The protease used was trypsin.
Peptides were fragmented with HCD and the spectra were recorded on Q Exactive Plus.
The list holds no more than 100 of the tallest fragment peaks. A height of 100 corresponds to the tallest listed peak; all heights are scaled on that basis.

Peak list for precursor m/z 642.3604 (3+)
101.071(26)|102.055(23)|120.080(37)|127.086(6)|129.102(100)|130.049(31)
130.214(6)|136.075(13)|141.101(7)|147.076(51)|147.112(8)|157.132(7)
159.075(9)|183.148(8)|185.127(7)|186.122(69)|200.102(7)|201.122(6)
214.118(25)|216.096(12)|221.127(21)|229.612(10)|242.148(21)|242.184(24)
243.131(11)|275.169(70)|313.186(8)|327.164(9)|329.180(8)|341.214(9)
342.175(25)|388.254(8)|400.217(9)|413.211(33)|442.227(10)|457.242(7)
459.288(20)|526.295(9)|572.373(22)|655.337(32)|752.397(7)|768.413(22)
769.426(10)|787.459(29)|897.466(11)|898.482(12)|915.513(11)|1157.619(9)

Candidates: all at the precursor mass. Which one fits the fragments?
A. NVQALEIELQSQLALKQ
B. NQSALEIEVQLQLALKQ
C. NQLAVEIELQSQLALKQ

NVQALEIELQSQLALKQ, candidate A.

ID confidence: 0.99
Labelled peaks:
m/z 147.076: y1
m/z 275.169: y2
m/z 388.254: y3
m/z 459.288: y4
m/z 572.373: y5
m/z 787.459: y7
m/z 915.513: y8
m/z 214.118: b2
m/z 342.175: b3
m/z 413.211: b4
m/z 526.295: b5
m/z 655.337: b6
m/z 768.413: b7
m/z 897.466: b8
m/z 130.049: y1-NH3
m/z 898.482: y8-NH3
m/z 186.122: a2
m/z 157.132: int AL-CO
m/z 185.127: int AL
m/z 200.102: int QA
m/z 216.096: int QS
m/z 242.148: int LQ
m/z 242.184: int LK
m/z 243.131: int LE
m/z 313.186: int QAL
m/z 329.180: int LQS
m/z 400.217: int SQLA
m/z 442.227: int QALE
m/z 101.071: immonium Q
m/z 102.055: immonium E